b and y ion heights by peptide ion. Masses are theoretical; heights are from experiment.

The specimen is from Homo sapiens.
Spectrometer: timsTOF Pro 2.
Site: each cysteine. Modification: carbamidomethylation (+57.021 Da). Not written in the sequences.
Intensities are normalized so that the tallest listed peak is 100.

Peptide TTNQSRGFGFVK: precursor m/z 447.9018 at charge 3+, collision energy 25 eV
246.181 <27> y(2)+; 449.251 <29> y(8)++; 450.271 <13> y(4)+; 513.280 <20> y(9)++; 570.301 <50> y(10)++; 620.825 <100> y(11)++
654.361 <3> y(6)+; 897.494 <21> y(8)+; 1025.553 <15> y(9)+; 1096.517 <20> b(10)+; 1139.596 <15> y(10)+

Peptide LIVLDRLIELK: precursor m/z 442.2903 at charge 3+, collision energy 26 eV
260.197 <73> y(2)+; 355.732 <76> b(6)++; 389.239 <100> y(3)+; 443.771 <87> y(7)++; 549.848 <84> y(9)++; 615.408 <62> y(5)+
710.456 <80> b(6)+; 886.536 <57> y(7)+; 999.620 <28> y(8)+

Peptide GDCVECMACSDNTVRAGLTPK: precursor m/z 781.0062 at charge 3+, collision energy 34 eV
333.086 <43> b(3)+; 432.155 <37> b(4)+; 528.812 <54> y(10)++; 561.197 <48> b(5)+; 586.325 <43> y(11)++; 629.841 <61> y(12)++
709.856 <38> y(13)++; 721.228 <25> b(6)+; 745.375 <53> y(14)++; 810.895 <33> y(15)++; 852.268 <23> b(7)+; 878.331 <31> b(15)++
890.911 <100> y(16)++; 923.306 <27> b(8)+; 955.432 <62> y(17)++; 1004.966 <52> y(18)++; 1056.616 <24> y(10)+; 1620.783 <29> y(15)+

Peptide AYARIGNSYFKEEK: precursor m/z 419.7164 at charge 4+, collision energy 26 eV
405.198 <64> y(3)+; 417.217 <71> b(8)++; 533.293 <100> y(4)+; 680.361 <92> y(5)+; 746.394 <82> b(7)+; 843.425 <74> y(6)+

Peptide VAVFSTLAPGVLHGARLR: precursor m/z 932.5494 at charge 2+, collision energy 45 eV
709.422 <69> y(6)+; 718.413 <100> b(7)+; 822.506 <69> y(7)+; 921.574 <67> y(8)+; 978.596 <42> y(9)+; 1576.896 <98> b(16)+

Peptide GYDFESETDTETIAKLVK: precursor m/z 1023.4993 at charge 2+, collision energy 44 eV
359.265 <100> y(3)+; 483.187 <57> b(4)+; 558.397 <15> y(5)+; 612.230 <95> b(5)+; 1117.646 <28> y(10)+; 1145.427 <18> b(10)+
1218.694 <35> y(11)+

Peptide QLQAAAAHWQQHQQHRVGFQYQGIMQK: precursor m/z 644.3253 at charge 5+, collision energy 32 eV
406.212 <100> y(3)+; 441.246 <60> b(4)+; 576.317 <50> y(5)+; 704.376 <31> y(6)+; 727.882 <49> y(12)++; 791.416 <68> b(8)+
867.439 <58> y(7)+; 977.495 <89> b(9)+